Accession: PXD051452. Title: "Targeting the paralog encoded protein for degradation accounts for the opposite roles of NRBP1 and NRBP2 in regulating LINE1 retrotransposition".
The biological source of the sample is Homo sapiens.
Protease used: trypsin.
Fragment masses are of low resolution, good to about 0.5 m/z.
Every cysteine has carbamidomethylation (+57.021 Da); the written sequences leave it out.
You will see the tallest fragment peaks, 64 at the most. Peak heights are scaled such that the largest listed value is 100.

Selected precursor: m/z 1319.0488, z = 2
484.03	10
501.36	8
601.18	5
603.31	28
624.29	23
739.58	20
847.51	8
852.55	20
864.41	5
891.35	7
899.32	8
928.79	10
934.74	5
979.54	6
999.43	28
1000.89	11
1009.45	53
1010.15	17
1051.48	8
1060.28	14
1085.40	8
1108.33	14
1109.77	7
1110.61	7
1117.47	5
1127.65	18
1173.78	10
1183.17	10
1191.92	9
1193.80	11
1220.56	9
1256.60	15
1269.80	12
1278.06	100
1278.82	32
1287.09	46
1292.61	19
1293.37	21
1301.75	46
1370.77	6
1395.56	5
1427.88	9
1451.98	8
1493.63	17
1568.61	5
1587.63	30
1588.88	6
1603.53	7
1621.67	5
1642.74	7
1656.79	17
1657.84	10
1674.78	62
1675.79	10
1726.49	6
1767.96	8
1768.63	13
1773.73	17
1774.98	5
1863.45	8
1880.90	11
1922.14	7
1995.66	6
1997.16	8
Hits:
1) QQM[Oxidation]DTPM[Oxidation]VSCGNEQFLDNSFEK [confident]
Chemical formula: C108H165N29O42S3; Stretches of unproven order: Q1-M3, P6-M7, N18-K22
Fragment assignments: 501.36 = b4-H2O | 603.31 = b5-NH3 | 624.29 = y5 | 739.58 = y6 | 847.51 = b7-NH3 | 852.55 = y7 | 864.41 = b7 | 999.43 = y8 | 1009.45 = y17 2+ | 1060.28 = y18 2+ | 1110.61 = y9-NH3 | 1117.47 = y19 2+ | 1127.65 = y9 | 1256.60 = y10 | 1370.77 = y11 | 1427.88 = y12 | 1493.63 = b13-NH3 | 1587.63 = y13 | 1621.67 = b14-NH3 | 1656.79 = y14-H2O | 1657.84 = y14-H2O 13C | 1674.78 = y14 | 1675.79 = y14 13C | 1768.63 = b15-NH3 | 1773.73 = y15 | 1880.90 = b16-H2O | 1995.66 = b17-H2O